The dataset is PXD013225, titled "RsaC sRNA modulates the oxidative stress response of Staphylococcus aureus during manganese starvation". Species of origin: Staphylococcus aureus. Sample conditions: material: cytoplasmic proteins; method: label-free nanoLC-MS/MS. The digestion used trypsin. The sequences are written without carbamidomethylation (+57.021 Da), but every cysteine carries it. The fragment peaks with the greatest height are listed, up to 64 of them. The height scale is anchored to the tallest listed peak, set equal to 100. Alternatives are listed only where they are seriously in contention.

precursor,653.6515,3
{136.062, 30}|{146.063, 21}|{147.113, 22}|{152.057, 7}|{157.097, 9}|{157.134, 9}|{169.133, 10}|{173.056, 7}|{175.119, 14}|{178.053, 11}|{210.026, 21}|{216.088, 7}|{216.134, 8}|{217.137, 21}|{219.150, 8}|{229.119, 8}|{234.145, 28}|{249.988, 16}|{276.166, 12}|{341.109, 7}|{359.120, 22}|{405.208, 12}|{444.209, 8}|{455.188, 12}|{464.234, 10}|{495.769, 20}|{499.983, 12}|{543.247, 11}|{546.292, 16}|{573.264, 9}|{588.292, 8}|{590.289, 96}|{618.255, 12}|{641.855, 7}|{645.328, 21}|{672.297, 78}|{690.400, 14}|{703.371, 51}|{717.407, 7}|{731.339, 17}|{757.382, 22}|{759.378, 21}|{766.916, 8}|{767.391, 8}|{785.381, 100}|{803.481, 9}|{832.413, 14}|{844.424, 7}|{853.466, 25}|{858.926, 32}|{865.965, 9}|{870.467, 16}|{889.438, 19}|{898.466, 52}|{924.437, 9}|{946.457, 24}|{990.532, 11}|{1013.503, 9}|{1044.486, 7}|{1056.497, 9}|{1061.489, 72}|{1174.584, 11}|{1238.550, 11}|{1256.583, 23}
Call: RQEEELLN(+0.98)GGEIGQETR
Confidence in the match: 99%
PTMs: deamidation on N8; Calculated monoisotopic mass: 1957.9341 Da; Precursor mass error: -0.7 ppm; Share of listed intensity explained: 55%; Cleavages seen: 12 of 16; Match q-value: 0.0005; Taxon: Staphylococcus aureus; Order not fixed by the main ion series: R1-E4, G13-Q14
Ion assignments: [(173.06, "int(N(+0.98)G)"), (175.12, "y_1"), (229.12, "int(LN(+0.98))"), (276.17, "y_2"), (359.12, "int(N(+0.98)GGE)"), (405.21, "y_3"), (543.25, "b_4"), (573.26, "y_5-NH3"), (590.29, "y_5"), (672.30, "b_5"), (703.37, "y_6"), (757.38, "a_6"), (785.38, "b_6"), (832.41, "y_7"), (870.47, "a_7"), (889.44, "y_8"), (898.47, "b_7"), (946.46, "y_9"), (1013.50, "b_8"), (1061.49, "y_10"), (1174.58, "y_11"), (1238.55, "b_11-H2O"), (1256.58, "b_11")]